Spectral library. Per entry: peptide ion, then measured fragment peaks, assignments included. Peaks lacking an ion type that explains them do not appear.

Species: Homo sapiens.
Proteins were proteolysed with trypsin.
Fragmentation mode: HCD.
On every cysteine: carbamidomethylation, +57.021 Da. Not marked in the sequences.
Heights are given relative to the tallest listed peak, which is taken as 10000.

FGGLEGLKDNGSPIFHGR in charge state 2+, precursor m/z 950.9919
productMz: 232.14 h: 4710 annotation: y2; productMz: 262.12 h: 3620 annotation: b3
productMz: 369.20 h: 3970 annotation: y3; productMz: 516.27 h: 4103 annotation: y4
productMz: 561.27 h: 1179 annotation: b6; productMz: 674.35 h: 1199 annotation: b7
productMz: 699.36 h: 5476 annotation: y13^2+; productMz: 726.41 h: 6151 annotation: y6
productMz: 763.89 h: 3204 annotation: y14^2+; productMz: 820.43 h: 1369 annotation: y15^2+
productMz: 848.95 h: 1610 annotation: y16^2+; productMz: 899.46 h: 1376 annotation: b9-18
productMz: 917.48 h: 2783 annotation: b9; productMz: 941.98 h: 5861 annotation: precursor-18^2+
productMz: 942.48 h: 10000 annotation: precursor-17^2+; productMz: 984.51 h: 6589 annotation: y9
productMz: 1099.52 h: 8088 annotation: y10; productMz: 1227.63 h: 8868 annotation: y11
productMz: 1340.71 h: 1152 annotation: y12; productMz: 1397.73 h: 3594 annotation: y13
productMz: 1526.77 h: 1332 annotation: y14
Certainty: 0.99

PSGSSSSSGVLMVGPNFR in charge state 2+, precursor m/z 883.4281
productMz: 157.10 h: 1364 annotation: a2; productMz: 175.12 h: 342 annotation: y1
productMz: 185.09 h: 814 annotation: b2; productMz: 224.10 h: 577 annotation: b3-18
productMz: 242.11 h: 544 annotation: b3; productMz: 311.13 h: 1297 annotation: b4-18
productMz: 329.15 h: 1755 annotation: b4; productMz: 398.16 h: 519 annotation: b5-18
productMz: 485.20 h: 627 annotation: b6-18; productMz: 533.28 h: 1543 annotation: y4
productMz: 573.27 h: 398 annotation: y5-17; productMz: 590.30 h: 10000 annotation: y5
productMz: 689.37 h: 4206 annotation: y6; productMz: 815.36 h: 395 annotation: b10-18
productMz: 820.41 h: 4384 annotation: y7; productMz: 833.37 h: 1150 annotation: b10
productMz: 874.42 h: 583 annotation: precursor-18^2+; productMz: 933.49 h: 5147 annotation: y8
productMz: 946.45 h: 739 annotation: b11; productMz: 1032.55 h: 707 annotation: y9
productMz: 1089.59 h: 4262 annotation: y10; productMz: 1176.61 h: 4435 annotation: y11
productMz: 1263.64 h: 3242 annotation: y12; productMz: 1350.66 h: 3036 annotation: y13
productMz: 1437.72 h: 2135 annotation: y14; productMz: 1581.76 h: 757 annotation: y16
productMz: 1668.79 h: 580 annotation: y17
Certainty: 0.99

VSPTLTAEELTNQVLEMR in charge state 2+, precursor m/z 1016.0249
productMz: 175.12 h: 3874 annotation: y1; productMz: 187.11 h: 1395 annotation: b2
productMz: 294.18 h: 2635 annotation: internal PTL-18; productMz: 306.16 h: 3649 annotation: y2
productMz: 312.19 h: 2097 annotation: internal PTL; productMz: 341.22 h: 1068 annotation: internal QVL
productMz: 367.20 h: 2059 annotation: b4-18; productMz: 385.21 h: 1483 annotation: b4
productMz: 399.22 h: 1620 annotation: internal SPTL; productMz: 413.24 h: 1696 annotation: internal PTLT
productMz: 435.20 h: 4499 annotation: y3; productMz: 480.28 h: 3707 annotation: b5-18
productMz: 498.29 h: 3082 annotation: b5; productMz: 548.29 h: 4437 annotation: y4
productMz: 581.33 h: 2159 annotation: b6-18; productMz: 599.34 h: 2026 annotation: b6
productMz: 613.32 h: 1450 annotation: internal PTLTAE; productMz: 647.35 h: 2114 annotation: y5
productMz: 652.37 h: 1209 annotation: b7-18; productMz: 670.38 h: 1695 annotation: b7
productMz: 771.42 h: 2951 annotation: a8; productMz: 775.41 h: 1461 annotation: y6
productMz: 799.42 h: 1853 annotation: b8; productMz: 889.46 h: 4287 annotation: y7
productMz: 913.97 h: 2841 annotation: y16-18^2+; productMz: 922.98 h: 9907 annotation: y16^2+
productMz: 928.46 h: 1962 annotation: b9; productMz: 990.50 h: 8134 annotation: y8
productMz: 1007.01 h: 1315 annotation: precursor-18^2+; productMz: 1007.52 h: 2251 annotation: precursor-18^2+ iso1
productMz: 1041.55 h: 924 annotation: b10; productMz: 1103.59 h: 5439 annotation: y9
productMz: 1232.63 h: 5790 annotation: y10; productMz: 1361.67 h: 6284 annotation: y11
productMz: 1432.71 h: 6581 annotation: y12; productMz: 1533.76 h: 10000 annotation: y13
productMz: 1646.83 h: 1769 annotation: y14
Certainty: 0.99

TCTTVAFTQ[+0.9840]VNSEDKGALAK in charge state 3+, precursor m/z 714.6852
productMz: 102.06 h: 1059 annotation: immonium E; productMz: 129.10 h: 5978 annotation: y1-18
productMz: 130.09 h: 1524 annotation: y1-17; productMz: 147.11 h: 4341 annotation: y1
productMz: 218.15 h: 2697 annotation: y2; productMz: 234.09 h: 1873 annotation: a2
productMz: 262.09 h: 10000 annotation: b2; productMz: 459.29 h: 1103 annotation: y5
productMz: 587.39 h: 1329 annotation: y6; productMz: 681.35 h: 2003 annotation: y13^2+
productMz: 754.88 h: 4012 annotation: y14^2+; productMz: 790.41 h: 5829 annotation: y15^2+
productMz: 890.45 h: 3879 annotation: y17^2+; productMz: 940.98 h: 5234 annotation: y18^2+
productMz: 1032.52 h: 2023 annotation: y10; productMz: 1131.60 h: 1249 annotation: y11
Certainty: 0.90
Not ruled out: TCTTVAFTQVN[+0.9840]SEDKGALAK, 0.10